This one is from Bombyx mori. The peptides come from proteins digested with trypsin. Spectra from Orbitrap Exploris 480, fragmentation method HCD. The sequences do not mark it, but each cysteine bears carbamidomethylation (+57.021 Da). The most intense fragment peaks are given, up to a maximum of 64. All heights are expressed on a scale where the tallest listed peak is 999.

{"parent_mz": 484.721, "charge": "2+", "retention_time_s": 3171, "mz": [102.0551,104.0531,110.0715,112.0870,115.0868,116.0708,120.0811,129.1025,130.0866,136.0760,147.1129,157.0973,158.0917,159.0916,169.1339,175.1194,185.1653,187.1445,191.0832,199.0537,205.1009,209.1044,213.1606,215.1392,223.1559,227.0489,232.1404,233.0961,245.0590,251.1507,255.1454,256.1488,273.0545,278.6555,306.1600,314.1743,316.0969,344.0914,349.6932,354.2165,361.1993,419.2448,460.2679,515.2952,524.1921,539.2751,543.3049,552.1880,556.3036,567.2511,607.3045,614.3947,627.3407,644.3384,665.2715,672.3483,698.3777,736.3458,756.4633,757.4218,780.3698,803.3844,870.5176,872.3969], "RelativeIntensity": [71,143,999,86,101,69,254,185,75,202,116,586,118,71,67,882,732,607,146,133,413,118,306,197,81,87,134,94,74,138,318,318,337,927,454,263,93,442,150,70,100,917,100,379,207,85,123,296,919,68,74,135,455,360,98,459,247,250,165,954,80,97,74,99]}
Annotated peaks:
175.1194,y1 +R
361.1993,y2 +W
460.2679,y3 +V
607.3045,y4 +M(ox)
736.3458,y5 +E
233.0961,b2 +TM
158.0917,y1-NH3
543.3049,y4-CH4SO
672.3483,y5-CH4SO
803.3844,y6-CH4SO
205.1009,a2
102.0551,E immonium
104.0531,M immonium
112.0870,R-NH3 immonium
159.0916,W immonium
Proposed peptides:
1. TMEM(ox)VWR, 90%
Share of listed intensity explained: 18%
Cleavages seen: 5 of 6
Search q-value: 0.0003
Neutral mass: 967.427 Da
Stretches of unproven order: T1-M2